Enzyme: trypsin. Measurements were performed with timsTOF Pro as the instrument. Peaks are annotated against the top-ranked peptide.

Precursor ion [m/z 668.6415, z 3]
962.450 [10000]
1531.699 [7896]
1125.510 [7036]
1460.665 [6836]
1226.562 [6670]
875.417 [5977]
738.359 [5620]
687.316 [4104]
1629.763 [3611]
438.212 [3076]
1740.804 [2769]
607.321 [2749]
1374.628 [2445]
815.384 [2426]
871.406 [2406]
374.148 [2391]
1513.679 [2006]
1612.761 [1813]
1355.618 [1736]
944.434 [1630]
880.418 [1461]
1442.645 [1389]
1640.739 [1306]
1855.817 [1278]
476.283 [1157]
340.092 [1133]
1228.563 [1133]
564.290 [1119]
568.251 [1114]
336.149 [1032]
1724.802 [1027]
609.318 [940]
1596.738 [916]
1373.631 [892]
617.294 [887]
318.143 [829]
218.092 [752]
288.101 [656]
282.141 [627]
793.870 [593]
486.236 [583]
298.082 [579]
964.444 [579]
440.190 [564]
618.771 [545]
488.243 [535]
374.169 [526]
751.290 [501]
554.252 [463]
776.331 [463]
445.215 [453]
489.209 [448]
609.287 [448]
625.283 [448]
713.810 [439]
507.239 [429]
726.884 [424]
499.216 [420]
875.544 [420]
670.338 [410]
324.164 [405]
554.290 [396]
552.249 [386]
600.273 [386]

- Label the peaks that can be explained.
  a(2)+ 218.09
b(3)+ 374.15
y(7)++ 438.21
y(4)+ 476.28
internal-TYSH 489.21
internal-SFTY 499.22
y(9)-H2O++ 554.25
y(5)+ 607.32
y(11)++ 687.32
y(6)+ 738.36
y(15)-NH3++ 871.41
y(7)+ 875.42
y(8)-H2O+ 944.43
y(8)+ 962.45
y(9)+ 1125.51
y(10)+ 1226.56
y(11)-H2O+ 1355.62
y(11)+ 1373.63
y(12)-H2O+ 1442.65
y(12)+ 1460.67
y(13)-H2O+ 1513.68
y(13)+ 1531.70
y(14)-H2O+ 1612.76
y(15)-H2O+ 1740.80

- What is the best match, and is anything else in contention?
  * NMQVASFTYSHMMSLTR - 99%

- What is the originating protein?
  Vitellogenin (vtg1, Q92093, Oncorhynchus mykiss), residues 580 to 596 (shared; other genes: 33).

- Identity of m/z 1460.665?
  m/z 1460.665 is due to y(12)+, that is, the last 12 residues (SFTYSHMMSLTR), charge 1+.